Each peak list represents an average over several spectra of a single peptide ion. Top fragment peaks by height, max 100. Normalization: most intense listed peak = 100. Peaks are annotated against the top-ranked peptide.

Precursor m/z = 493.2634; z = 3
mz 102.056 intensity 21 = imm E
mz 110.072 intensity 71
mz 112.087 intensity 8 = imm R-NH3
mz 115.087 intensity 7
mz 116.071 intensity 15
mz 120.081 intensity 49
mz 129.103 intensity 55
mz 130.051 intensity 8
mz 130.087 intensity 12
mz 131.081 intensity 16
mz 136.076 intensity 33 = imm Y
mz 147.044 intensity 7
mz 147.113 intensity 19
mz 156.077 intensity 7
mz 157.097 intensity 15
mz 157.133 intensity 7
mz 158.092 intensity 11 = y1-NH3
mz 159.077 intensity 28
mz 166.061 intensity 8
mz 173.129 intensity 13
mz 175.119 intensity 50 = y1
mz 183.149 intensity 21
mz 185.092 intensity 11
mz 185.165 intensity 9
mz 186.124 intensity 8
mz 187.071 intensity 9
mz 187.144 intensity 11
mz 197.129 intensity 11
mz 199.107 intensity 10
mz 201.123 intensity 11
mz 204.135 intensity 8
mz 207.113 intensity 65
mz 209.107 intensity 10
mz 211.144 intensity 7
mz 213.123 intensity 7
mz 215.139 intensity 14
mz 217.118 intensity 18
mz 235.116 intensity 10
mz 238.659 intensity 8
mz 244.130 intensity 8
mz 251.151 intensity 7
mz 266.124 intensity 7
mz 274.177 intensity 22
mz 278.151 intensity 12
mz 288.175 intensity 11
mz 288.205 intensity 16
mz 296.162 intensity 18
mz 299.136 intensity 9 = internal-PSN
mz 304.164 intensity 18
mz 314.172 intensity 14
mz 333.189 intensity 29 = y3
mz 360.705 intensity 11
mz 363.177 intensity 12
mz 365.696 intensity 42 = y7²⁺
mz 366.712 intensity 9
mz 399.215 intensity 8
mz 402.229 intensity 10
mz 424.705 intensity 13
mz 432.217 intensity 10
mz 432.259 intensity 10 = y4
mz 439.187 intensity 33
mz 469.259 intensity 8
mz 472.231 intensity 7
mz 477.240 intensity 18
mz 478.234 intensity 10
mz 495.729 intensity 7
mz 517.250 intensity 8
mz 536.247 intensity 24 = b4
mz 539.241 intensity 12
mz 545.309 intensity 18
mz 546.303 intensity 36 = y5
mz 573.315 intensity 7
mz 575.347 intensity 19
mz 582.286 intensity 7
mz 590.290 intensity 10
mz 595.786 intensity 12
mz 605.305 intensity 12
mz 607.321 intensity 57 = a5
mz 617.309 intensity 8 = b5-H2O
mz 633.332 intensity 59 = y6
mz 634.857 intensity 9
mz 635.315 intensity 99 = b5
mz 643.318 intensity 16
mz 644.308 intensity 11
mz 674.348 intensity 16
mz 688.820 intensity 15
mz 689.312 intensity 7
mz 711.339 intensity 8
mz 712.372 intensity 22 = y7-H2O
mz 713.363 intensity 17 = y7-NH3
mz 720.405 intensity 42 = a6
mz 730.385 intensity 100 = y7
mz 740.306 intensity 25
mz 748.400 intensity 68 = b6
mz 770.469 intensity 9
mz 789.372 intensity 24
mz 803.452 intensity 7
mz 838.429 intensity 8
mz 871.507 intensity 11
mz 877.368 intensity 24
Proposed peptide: YRESVLPSNVSAR - 0.99
Elemental formula: C63H104N20O21
Explained intensity: 39%
Bond coverage: 8 of 12
Residues whose order the peaks leave open: Y1-S4, S11-A12

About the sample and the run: Taxon: Escherichia coli. MS/MS fragmentation: HCD.